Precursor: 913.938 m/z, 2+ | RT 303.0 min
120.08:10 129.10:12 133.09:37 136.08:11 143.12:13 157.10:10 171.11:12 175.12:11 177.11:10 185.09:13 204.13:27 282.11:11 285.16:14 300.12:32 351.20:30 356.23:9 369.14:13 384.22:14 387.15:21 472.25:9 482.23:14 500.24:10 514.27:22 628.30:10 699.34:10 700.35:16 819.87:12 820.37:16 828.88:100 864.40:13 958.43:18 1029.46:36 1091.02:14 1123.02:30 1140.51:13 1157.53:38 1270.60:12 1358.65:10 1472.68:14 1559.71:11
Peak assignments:
ion	m/z
y2	204.13
y3	351.20
y4	514.27
y5	700.35
y7	958.43
y8	1029.46
y9	1157.53
y10	1270.60
y12	1472.68
y13	1559.71
y14^2	828.88
y15^2	864.40
b2	171.11
y1-H2O	129.10
y9-NH3	1140.51
y14-H2O^2	819.87
y14-NH3^2	820.37
a2	143.12
internal PS-CO	157.10
internal PS	185.09
internal PSD-H2O	282.11
internal PSD	300.12
internal PSDS	387.15
internal PSDSI	500.24
internal PSDSIQ	628.30
imm(F)	120.08
imm(Y)	136.08
Assignment: VAPSDSIQAEEWYFGK 99%
Modified residues: none; Theoretical neutral mass: 1825.8523 Da; Explained intensity: 74%; From protein: Proto-oncogene tyrosine-protein kinase Src (SRC, P12931); Position in protein: 140-155; Taxon: Homo sapiens; Order taken from the database: D5-S6, G15-K16

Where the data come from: Sample: Homo sapiens. Experimental condition: extract: multidrug inhibitor bead kinase enrichment; method: 2 m monolithic silica-C18 column, Q Exactive. Which fragmentation method? HCD.